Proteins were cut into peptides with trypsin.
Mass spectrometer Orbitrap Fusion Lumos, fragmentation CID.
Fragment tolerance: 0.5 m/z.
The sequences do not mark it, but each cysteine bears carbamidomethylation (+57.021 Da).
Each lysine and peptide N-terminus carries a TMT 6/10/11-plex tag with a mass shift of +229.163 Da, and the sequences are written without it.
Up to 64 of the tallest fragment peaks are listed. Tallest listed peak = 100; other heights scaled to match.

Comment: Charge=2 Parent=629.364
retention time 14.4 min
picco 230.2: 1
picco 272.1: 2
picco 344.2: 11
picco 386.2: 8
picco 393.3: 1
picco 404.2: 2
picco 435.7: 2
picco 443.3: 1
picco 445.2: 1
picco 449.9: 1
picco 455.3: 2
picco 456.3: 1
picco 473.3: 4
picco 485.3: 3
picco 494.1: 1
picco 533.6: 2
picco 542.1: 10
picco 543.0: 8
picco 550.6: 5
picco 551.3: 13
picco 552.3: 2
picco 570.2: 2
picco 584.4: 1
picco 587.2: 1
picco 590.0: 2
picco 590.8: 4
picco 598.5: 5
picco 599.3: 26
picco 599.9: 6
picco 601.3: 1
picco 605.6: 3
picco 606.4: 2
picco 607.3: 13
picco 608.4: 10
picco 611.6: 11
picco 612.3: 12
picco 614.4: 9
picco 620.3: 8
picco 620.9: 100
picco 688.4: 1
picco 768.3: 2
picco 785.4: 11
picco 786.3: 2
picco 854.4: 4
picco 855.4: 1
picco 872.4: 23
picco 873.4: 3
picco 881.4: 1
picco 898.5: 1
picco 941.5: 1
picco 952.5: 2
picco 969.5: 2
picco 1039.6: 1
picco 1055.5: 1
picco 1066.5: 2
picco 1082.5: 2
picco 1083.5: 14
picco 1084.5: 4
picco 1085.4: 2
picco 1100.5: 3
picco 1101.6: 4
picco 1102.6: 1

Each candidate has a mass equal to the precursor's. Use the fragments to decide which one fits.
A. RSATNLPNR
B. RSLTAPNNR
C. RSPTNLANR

C
Matches among the b and y ions: 9 for A, 11 for B and 15 for C.

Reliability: very strong
Peak annotations:
* 872.4 = y8
* 386.2 = b1 +R
* 969.5 = b7
* 485.3 = b7(2+)
* 1083.5 = b8 +N
* 854.4 = y8-18
* 785.4 = y7 or b5
* 620.3 = p-18(2+)
* 873.4 = y8 isotope
* 1084.5 = b8 isotope